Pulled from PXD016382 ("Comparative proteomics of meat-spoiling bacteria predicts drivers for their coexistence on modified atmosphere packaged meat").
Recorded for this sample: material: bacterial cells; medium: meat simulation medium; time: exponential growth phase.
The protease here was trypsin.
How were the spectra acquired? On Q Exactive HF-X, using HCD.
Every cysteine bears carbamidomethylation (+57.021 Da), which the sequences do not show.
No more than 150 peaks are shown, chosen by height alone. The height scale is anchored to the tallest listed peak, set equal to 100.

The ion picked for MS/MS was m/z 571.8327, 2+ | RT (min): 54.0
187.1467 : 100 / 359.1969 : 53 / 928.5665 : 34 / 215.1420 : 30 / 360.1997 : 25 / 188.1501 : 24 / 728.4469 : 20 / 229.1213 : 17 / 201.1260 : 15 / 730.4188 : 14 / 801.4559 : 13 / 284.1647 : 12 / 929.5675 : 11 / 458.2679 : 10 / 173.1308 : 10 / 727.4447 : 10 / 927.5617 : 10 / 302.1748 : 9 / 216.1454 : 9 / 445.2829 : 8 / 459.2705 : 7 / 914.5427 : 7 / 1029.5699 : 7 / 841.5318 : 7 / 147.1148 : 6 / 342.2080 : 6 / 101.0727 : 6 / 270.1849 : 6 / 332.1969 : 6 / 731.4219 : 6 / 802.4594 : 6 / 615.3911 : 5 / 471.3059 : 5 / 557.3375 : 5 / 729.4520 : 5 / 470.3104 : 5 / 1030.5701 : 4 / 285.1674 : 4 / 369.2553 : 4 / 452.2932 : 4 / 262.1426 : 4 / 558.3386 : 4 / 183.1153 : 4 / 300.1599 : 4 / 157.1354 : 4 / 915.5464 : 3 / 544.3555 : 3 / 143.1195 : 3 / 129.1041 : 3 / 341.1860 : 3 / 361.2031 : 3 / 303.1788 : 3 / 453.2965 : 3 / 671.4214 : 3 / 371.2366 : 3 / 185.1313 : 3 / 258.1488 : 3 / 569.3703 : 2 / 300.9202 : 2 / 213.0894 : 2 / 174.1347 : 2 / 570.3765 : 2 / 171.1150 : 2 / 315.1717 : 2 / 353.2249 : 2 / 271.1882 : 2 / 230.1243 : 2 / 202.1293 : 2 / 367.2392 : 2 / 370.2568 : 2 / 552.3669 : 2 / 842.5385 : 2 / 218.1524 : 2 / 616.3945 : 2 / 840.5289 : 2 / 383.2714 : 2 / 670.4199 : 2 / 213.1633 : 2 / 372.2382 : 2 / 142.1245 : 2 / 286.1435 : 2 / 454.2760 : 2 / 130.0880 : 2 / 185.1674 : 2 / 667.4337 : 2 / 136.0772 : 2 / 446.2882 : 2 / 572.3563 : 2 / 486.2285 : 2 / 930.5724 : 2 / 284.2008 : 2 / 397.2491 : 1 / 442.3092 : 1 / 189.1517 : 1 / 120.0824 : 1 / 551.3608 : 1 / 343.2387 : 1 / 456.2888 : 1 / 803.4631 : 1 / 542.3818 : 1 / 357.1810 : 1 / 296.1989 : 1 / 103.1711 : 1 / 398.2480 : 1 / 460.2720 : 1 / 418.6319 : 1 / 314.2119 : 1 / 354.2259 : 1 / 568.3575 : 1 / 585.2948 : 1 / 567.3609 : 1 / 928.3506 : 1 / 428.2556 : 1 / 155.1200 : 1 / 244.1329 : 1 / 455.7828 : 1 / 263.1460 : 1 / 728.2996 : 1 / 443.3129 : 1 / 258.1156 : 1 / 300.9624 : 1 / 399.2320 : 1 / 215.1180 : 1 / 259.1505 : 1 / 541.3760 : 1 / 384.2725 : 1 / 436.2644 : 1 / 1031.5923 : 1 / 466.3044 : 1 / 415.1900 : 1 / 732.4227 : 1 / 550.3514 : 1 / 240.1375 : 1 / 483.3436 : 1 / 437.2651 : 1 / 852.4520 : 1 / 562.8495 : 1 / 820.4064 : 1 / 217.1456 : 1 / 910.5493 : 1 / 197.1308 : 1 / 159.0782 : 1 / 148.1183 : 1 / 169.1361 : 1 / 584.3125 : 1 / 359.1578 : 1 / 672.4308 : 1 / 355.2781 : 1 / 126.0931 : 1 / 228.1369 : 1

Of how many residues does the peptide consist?
The peptide is 11 residues long.

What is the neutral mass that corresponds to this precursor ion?
From (m/z − 1.00728) × 2 we get 1141.651 Da.

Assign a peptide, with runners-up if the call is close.
IDLADAVLNAK
Reliability: 99%

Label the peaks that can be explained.
y_1 = 147.1148; y_2 = 218.1524; y_3 = 332.1969; y_4 = 445.2829; y_5 = 544.3555; y_6 = 615.3911; y_7 = 730.4188; y_8 = 801.4559; y_9 = 914.5427; y_10 = 1029.5699; b_2 = 229.1213; b_3 = 342.2080; y_1-H2O = 129.1041; y_1-NH3 = 130.0880; y_3-NH3 = 315.1717; y_4-NH3 = 428.2556; a_2 = 201.1260; a_3 = 314.2119; int AVL = 284.2008; int DAV = 286.1435; int DLA = 300.1599; int ADAV = 357.1810; int AVLN = 398.2480; int DAVL = 399.2320; int DLAD = 415.1900; y_1 iso1 = 148.1183; a_2 iso1 = 202.1293; b_2 iso1 = 230.1243; y_4 iso1 = 446.2882; y_6 iso1 = 616.3945; y_7 iso1 = 731.4219; y_7 iso2 = 732.4227; y_8 iso1 = 802.4594; y_8 iso2 = 803.4631; y_9 iso1 = 915.5464; y_10 iso1 = 1030.5701

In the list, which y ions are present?
y1, y2, y3, y4, y5, y6, y7, y8, y9 and y10.

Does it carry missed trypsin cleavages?
Missed sites: 0.

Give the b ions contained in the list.
b2 and b3.